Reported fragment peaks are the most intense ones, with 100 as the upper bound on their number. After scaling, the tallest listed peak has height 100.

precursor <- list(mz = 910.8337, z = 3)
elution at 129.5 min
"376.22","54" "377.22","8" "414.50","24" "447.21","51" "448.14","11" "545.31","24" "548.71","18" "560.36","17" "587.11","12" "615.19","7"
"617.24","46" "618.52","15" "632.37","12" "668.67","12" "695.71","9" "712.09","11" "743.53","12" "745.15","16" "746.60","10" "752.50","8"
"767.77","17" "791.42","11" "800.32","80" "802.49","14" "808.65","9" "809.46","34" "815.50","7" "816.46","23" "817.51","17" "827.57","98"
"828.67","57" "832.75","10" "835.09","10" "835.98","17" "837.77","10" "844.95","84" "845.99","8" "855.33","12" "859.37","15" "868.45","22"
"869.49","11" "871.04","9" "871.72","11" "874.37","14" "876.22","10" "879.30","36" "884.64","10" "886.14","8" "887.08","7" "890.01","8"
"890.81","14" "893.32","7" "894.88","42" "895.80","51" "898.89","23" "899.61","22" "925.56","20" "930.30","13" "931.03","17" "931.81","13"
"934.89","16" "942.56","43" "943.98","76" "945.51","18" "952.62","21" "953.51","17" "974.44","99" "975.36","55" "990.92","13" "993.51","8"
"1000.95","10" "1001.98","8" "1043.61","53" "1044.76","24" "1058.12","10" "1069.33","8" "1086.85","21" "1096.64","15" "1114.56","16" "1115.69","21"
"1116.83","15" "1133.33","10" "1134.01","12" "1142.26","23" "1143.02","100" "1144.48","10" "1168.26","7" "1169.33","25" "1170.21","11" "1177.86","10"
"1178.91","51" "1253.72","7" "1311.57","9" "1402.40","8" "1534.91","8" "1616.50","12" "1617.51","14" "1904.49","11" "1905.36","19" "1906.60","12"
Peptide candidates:
1. (+229.16)-ESVSLAGTPSDETLATDPLGLAK(+229.16) (confidence 99%)
Modifications: a TMT 6/10/11-plex tag on the N-terminus and a TMT 6/10/11-plex tag on K23
Precursor error: +1.9 ppm
Explained intensity: 46%
Protein match: Liprin-alpha-3 (Ppfia3, P60469)
Position in protein: 785-807
Organism: Mus musculus
Peak annotations: 376.22 (y1); 377.22 (y1 M+1); 414.50 (y6++); 447.21 (y2); 448.14 (y2 M+1); 545.31 (b3); 560.36 (y3); 617.24 (y4); 632.37 (b4); 743.53 (b13-H2O++); 752.50 (b13++); 816.46 (b6); 827.57 (y6); 828.67 (y6 M+1); 879.30 (y15++); 886.14 (b16-H2O++); 894.88 (b16++); 925.56 (y7-NH3); 942.56 (y7); 952.62 (b17++); 974.44 (b8); 975.36 (b8 M+1); 993.51 (y18++); 1000.95 (b18++); 1043.61 (y8); 1044.76 (y8 M+1); 1096.64 (y9-H2O); 1114.56 (y9); 1143.02 (y21++ or b21++); 1169.33 (b22-H2O++)

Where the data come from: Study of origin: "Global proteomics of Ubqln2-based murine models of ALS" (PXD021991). The study covers Homo sapiens and Mus musculus. Urea lysis, reduction/alkylation, methanol-chloroform precipitation, LysC/trypsin digestion, TMT10-plex labelling, basic-pH reversed-phase fractionation (12 fractions), nanoLC C18 with SPS-MS3 on an Orbitrap Fusion. The sample: material: hippocampus; tmt channels: Ubqln2 knockout and wild type littermates mixed; method: TMT10-plex SPS-MS3, Orbitrap Fusion; fraction: 2. Proteins were cut into peptides with trypsin. The fragmentation method was CID. Expect fragment mass errors of up to 0.5 m/z.